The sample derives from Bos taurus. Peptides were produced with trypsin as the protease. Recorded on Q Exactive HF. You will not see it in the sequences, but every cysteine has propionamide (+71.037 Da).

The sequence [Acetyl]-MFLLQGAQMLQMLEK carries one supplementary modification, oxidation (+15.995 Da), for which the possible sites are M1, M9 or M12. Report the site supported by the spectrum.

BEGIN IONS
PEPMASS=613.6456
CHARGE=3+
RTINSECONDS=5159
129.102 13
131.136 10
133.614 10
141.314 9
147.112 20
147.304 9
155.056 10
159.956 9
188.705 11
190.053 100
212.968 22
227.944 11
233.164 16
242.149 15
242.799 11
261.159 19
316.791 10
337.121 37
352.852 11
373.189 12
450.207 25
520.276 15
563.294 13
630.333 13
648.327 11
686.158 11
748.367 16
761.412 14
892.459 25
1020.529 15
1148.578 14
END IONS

M1 is the site: [Acetyl]-M[Oxidation]FLLQGAQMLQMLEK. The ions b1 at 190.053, b2 at 337.121 and b3 at 450.207 fit M1 and not M9. The modification must be on M1, not on M12, to fit b1 at 190.053, b2 at 337.121 and b3 at 450.207.

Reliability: very strong
Peak identities:
| m/z | ion |
|---|---|
| 190.053 | b1 |
| 337.121 | b2 |
| 450.207 | b3 |
| 892.459 | y7 |
| 147.112 | y1 |
| 261.159 | internal FL |
| 748.367 | b6 |
| 233.164 | internal FL-CO |
| 242.149 | internal LQ |
| 520.276 | y4 |
| 1020.529 | y8 |
| 1148.578 | y10 |
| 761.412 | y6 |
| 630.333 | y5-H2O |
| 563.294 | b4 |
| 129.102 | y1-H2O |
| 373.189 | internal QML |
| 648.327 | y5 |